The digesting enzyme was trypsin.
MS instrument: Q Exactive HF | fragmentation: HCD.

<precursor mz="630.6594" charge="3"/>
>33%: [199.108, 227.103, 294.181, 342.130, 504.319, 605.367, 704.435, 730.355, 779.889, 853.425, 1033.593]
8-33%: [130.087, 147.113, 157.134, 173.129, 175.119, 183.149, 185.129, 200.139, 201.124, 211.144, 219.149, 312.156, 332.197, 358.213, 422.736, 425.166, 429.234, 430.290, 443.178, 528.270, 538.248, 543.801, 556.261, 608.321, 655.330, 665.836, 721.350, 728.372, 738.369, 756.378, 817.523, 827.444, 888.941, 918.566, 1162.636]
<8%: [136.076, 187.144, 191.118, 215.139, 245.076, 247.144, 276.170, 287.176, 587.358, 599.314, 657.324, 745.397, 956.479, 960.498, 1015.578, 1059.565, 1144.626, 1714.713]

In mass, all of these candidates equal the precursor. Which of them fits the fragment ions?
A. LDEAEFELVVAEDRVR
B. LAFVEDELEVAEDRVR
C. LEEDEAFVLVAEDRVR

Option: B; peptide: LAFVEDELEVAEDRVR. The number of matched b and y ions is 5 for A, 13 for B and 5 for C.

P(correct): 99%
Assignments:
  175.119 y1
  430.290 y3
  745.397 y6
  422.736 y7^2
  543.801 y9^2
  608.321 y10^2
  665.836 y11^2
  730.355 y12^2
  779.889 y13^2
  853.425 y14^2
  888.941 y15^2
  185.129 b2
  332.197 b3
  728.372 y6-17
  827.444 y7-17
  956.479 y8-17
  599.314 y10-18^2
  721.350 y12-18^2
  657.324 b6-18
  157.134 a2